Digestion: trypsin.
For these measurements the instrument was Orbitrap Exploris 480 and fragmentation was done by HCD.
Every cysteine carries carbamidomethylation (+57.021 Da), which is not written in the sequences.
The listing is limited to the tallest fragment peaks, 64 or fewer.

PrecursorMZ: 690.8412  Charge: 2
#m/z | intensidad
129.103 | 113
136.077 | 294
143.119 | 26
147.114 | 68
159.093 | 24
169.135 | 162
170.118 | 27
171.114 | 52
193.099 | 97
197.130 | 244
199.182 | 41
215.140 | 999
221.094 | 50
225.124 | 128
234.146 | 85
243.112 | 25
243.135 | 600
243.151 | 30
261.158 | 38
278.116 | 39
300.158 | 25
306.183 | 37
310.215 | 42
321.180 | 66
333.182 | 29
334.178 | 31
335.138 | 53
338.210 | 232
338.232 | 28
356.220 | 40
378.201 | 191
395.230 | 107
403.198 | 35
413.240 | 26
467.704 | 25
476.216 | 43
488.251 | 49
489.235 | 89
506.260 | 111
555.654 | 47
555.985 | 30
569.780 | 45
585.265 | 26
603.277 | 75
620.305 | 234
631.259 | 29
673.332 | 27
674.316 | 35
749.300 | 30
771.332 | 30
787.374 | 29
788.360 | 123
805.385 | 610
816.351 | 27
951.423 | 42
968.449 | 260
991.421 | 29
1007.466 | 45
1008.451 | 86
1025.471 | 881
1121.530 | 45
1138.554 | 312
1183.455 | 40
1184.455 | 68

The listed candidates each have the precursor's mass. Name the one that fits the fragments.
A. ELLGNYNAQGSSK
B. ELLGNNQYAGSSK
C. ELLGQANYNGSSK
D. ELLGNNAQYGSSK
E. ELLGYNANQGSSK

Result: E, ELLGYNANQGSSK.

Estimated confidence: almost certain, 99%
Peak labels: 129.103 = y1-H2O; 136.077 = Imm-Y; 143.119 = int LG-CO; 147.114 = y1; 171.114 = int LG; 193.099 = int GY-CO; 215.140 = a2; 221.094 = int GY; 225.124 = b2-H2O; 234.146 = y2; 243.112 = int NQ; 243.135 = b2; 278.116 = int YN; 321.180 = y3; 334.178 = int LGY; 335.138 = int GYN; 338.210 = b3-H2O; 356.220 = b3; 378.201 = y4; 395.230 = b4-H2O; 403.198 = y8++; 413.240 = b4; 476.216 = y9-NH3++; 488.251 = y5-H2O; 489.235 = y5-NH3; 506.260 = y5; 569.780 = y11++; 603.277 = y6-NH3; 620.305 = y6; 674.316 = y7-NH3; 787.374 = y8-H2O; 788.360 = y8-NH3; 805.385 = y8; 951.423 = y9-NH3; 968.449 = y9; 1007.466 = y10-H2O; 1008.451 = y10-NH3; 1025.471 = y10; 1121.530 = y11-NH3; 1138.554 = y11